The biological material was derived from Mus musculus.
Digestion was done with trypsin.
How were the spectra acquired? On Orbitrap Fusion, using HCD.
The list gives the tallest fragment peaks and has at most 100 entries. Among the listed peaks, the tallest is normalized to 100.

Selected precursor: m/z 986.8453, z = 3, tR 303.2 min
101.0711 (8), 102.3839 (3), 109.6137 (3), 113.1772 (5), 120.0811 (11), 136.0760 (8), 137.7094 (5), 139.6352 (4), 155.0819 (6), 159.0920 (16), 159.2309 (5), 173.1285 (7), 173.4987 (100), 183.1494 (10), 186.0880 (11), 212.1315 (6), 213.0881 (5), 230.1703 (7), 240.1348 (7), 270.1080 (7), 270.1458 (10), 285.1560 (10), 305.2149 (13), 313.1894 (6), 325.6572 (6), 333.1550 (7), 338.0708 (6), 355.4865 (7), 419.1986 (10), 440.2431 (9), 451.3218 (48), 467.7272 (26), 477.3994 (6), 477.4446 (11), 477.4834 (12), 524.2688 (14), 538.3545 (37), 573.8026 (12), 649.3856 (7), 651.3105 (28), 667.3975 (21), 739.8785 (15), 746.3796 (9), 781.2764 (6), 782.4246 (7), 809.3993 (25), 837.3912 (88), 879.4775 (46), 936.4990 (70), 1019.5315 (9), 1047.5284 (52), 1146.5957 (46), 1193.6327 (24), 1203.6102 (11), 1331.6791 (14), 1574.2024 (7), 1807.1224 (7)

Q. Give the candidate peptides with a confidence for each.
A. [TMTpro]-GEC[Carbamidomethyl]WPIVGQFSSIGSLGPDESK[TMTpro]
Chance of being right: 99%

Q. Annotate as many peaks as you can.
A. 451.3218: y1 | 538.3545: y2 | 667.3975: y3 | 782.4246: y4 | 879.4775: y5 | 440.2431: y5(2+) | 936.4990: y6 | 1193.6327: y9 | 651.3105: b3 | 837.3912: b4 | 1047.5284: b6 | 1146.5957: b7 | 1203.6102: b8 | 1331.6791: b9 | 649.3856: y3-H2O | 809.3993: a4 | 1019.5315: a6 | 155.0819: int GP | 186.0880: int GQ | 213.0881: int PD | 270.1080: int GPD | 285.1560: int VGQ | 333.1550: int GQF | 101.0711: imm. Q | 120.0811: imm. F | 159.0920: imm. W | 305.2149: cleaved tag

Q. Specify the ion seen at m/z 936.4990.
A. The peak at m/z 936.4990 belongs to y6, i.e. the last 6 residues (GPDESK), charge 1+.